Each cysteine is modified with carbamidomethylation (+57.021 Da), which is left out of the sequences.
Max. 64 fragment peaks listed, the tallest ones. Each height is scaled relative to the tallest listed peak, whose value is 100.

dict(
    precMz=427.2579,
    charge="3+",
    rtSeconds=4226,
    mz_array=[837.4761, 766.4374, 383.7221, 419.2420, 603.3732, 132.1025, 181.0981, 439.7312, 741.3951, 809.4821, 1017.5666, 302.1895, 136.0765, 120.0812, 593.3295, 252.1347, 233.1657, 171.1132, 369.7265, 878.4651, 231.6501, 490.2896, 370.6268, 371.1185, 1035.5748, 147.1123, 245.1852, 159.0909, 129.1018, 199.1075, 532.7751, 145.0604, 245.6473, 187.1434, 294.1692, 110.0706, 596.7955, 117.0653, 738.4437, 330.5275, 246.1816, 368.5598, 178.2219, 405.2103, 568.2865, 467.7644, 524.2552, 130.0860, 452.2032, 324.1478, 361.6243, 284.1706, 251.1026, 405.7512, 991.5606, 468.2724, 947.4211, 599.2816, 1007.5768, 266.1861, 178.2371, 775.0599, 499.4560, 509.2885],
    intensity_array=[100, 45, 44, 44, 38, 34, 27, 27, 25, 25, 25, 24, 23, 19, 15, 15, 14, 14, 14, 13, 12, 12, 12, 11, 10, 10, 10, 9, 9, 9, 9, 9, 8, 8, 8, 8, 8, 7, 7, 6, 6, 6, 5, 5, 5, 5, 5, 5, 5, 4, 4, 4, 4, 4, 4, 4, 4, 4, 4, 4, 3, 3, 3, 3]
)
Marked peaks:
y1 +L	132.1025
y2 +I	245.1852
b2 +RH	294.1692
b4 +PV	490.2896
b4^2	245.6473
b5 +L	603.3732
b5^2	302.1895
b6 +Y	766.4374
b6^2	383.7221
b7 +A	837.4761
b7^2	419.2420
b8^2 +P	467.7644
b9 +T	1035.5748
b9-H2O	1017.5666
b9-H2O^2	509.2885
a6	738.4437
a7	809.4821
a9	1007.5768
int. PT-CO	171.1132
int. PT-H2O	181.0981
int. PT	199.1075
imm. H	110.0706
imm. Y	136.0765
Suggested sequence: RHPVLYAPTIL [secure, 99%]
Modified residues: none
Mass error: +5.5 ppm
Observed mass: 1278.752 Da
Specificity: one end was not made by the enzyme
Stretches of unproven order: R1-H2, P3-V4

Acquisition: Proteolytic enzyme: trypsin. Note that the data were acquired on Orbitrap Fusion Lumos with HCD fragmentation.